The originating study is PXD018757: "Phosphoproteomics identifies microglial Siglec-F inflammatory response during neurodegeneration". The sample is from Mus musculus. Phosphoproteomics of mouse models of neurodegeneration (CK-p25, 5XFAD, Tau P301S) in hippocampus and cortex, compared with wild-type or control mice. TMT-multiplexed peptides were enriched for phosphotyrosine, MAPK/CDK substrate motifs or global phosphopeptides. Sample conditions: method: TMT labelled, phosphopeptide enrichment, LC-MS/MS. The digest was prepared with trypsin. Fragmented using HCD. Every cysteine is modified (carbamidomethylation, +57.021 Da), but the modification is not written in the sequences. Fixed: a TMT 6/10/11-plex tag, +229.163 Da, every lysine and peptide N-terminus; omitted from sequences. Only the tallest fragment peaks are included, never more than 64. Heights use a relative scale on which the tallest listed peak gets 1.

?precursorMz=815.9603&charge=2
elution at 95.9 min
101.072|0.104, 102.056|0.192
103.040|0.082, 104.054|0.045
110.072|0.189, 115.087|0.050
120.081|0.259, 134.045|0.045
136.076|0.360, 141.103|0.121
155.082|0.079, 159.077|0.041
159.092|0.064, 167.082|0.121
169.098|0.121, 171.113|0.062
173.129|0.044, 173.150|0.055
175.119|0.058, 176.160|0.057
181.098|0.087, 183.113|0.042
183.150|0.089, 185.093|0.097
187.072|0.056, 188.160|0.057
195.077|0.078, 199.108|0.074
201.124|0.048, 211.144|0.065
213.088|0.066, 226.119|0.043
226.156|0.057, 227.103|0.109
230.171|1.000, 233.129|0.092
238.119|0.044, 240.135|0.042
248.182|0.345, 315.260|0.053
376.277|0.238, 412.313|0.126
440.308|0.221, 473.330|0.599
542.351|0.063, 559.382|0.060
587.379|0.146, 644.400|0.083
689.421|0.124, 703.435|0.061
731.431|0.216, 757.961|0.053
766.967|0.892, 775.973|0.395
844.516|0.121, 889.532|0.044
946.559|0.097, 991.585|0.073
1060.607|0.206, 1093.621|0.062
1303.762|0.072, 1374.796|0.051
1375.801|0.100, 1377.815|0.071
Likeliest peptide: PLFGSIFS[+79.9663]PK
Estimated confidence: 0.99
PTMs: phosphorylation on S8
Elemental formula: C70[13C]8H122N13[15N]2O20P
Monoisotopic mass: 1629.8937 Da
Precursor error: +7.5 ppm
Matched intensity: 54%
Backbone bonds with an ion: 8 of 9
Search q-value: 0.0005
Measured neutral mass: 1629.906 Da
Stretches of unproven order: P1-L2
Fragment ions: F immonium = 120.081, internal-SI-CO = 173.129, internal-SI-H2O = 183.113, internal-SI = 201.124, whole tag = 230.171, y1 = 376.277, a2 = 412.313, b2 = 440.308, y2 = 473.330, y3-H3PO4 = 542.351, a3 = 559.382, b3 = 587.379, b4 = 644.400, y4-H3PO4 = 689.421, a5 = 703.435, b5 = 731.431, prec-H3PO4^2 = 766.967, b6 = 844.516, y6-H3PO4 = 889.532, y7-H3PO4 = 946.559, b7 = 991.585, b8-H3PO4 = 1060.607, y8-H3PO4 = 1093.621